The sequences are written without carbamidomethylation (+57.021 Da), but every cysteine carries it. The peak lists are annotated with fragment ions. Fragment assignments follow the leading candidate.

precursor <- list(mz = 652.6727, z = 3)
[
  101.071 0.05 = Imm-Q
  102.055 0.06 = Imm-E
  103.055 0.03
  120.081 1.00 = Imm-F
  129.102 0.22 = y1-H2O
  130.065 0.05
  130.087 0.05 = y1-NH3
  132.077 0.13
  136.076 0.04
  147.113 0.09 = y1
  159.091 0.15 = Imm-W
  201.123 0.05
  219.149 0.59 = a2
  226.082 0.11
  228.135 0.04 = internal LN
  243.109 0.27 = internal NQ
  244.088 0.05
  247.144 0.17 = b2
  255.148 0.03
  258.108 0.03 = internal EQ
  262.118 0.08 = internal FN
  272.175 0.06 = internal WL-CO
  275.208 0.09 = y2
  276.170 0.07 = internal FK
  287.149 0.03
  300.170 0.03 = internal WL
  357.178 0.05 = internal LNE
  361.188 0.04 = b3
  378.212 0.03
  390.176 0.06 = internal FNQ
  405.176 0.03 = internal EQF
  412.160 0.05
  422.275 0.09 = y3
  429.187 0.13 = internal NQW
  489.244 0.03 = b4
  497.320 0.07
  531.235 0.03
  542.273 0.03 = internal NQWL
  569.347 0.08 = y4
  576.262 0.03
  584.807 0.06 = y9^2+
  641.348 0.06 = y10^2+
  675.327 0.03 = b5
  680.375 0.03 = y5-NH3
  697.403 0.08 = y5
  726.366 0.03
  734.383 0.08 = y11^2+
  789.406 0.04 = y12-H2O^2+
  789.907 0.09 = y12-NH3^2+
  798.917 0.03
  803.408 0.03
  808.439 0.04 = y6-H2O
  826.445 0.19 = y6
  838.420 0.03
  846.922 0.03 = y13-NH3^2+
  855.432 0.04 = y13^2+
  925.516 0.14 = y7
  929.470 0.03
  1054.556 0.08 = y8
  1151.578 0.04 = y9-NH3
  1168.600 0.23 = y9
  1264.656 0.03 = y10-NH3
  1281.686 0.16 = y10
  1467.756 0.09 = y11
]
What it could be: {"VFNQWLNEVEQFFKK": 0.99}
Mods: none
Calculated monoisotopic mass: 1954.9941 Da
Precursor error: +1.1 ppm
Intensity explained: 85%
Backbone bonds with an ion: 13 of 14
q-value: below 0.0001
Species: Mus musculus
Order not fixed by the main ion series: V1-F2

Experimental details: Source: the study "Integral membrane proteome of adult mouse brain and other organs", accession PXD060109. The sample was sourced from Mus musculus. Experimental condition: genotype: wild type; material: skeletal muscle; extract: integral membrane fraction (carbonate-extracted); time: adult. Digestion of the proteins employed trypsin.